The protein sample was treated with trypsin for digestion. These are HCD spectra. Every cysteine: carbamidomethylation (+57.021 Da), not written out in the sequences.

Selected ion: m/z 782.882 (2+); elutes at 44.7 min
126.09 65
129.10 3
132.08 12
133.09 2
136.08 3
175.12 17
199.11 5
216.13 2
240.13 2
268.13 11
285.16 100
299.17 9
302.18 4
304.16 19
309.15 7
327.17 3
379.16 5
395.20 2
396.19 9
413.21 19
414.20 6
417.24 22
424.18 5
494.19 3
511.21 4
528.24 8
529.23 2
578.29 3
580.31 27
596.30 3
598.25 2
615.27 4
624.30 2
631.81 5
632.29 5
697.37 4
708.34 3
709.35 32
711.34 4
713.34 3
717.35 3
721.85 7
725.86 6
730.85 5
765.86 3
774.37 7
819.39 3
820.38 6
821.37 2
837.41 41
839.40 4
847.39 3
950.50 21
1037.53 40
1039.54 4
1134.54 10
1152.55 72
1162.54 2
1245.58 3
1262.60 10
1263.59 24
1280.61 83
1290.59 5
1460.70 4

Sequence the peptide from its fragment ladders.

A precursor at m/z 782.882 with charge 2+ means a neutral mass of 1563.749 Da.

y fragments, read from the C-terminus, starting with one water and one proton (19.018):
y1 175.12: +156.10 = R
y2 304.16: +129.04 = E
y3 417.24: +113.08 = L/I
y4 580.31: +163.07 = Y
y5 709.35: +129.04 = E
y6 837.41: +128.06 = Q
y7 950.50: +113.09 = L/I
y8 1037.53: +87.03 = S
y9 1152.55: +115.02 = D
y10 1280.61: +128.06 = Q
Gap from the last y ion to MH+: 284.15 = perhaps F + H, or Q + R (order unknown)

Starting from a proton (1.007), the b series reads from the N-terminus:
b2 285.16: +284.15 = perhaps Q + R (order unknown)
b3 413.21: +128.05 = Q
b4 528.24: +115.03 = D
b5 615.27: +87.03 = S

Combined: <gap 284.15>QDSLQEYLER. These steps give only the mass of each gap. Read L as L or I.

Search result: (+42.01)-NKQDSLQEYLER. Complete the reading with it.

284.15 = (+42.01)-NK (calculated 284.148)
Total: 1563.753 Da calculated, 1563.749 Da from the precursor.

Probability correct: 0.90
Close rivals: NK(+42.01)QDSLQEYLER (confidence 0.05)
Marked peaks (best match):
| m/z | ion |
|---|---|
| 175.12 | y1 |
| 304.16 | y2 |
| 417.24 | y3 |
| 580.31 | y4 |
| 709.35 | y5 |
| 837.41 | y6 |
| 950.50 | y7 |
| 1037.53 | y8 |
| 1152.55 | y9 |
| 1280.61 | y10 |
| 285.16 | b2 |
| 413.21 | b3 |
| 528.24 | b4 |
| 615.27 | b5 |
| 819.39 | y6-H2O |
| 820.38 | y6-NH3 |
| 1134.54 | y9-H2O |
| 1262.60 | y10-H2O |
| 1263.59 | y10-NH3 |
| 631.81 | y10-H2O++ |
| 632.29 | y10-NH3++ |
| 268.13 | b2-NH3 |
| 395.20 | b3-H2O |
| 396.19 | b3-NH3 |
| 511.21 | b4-NH3 |
| 598.25 | b5-NH3 |
| 774.37 | prec-NH3++ |
| 136.08 | Y immonium |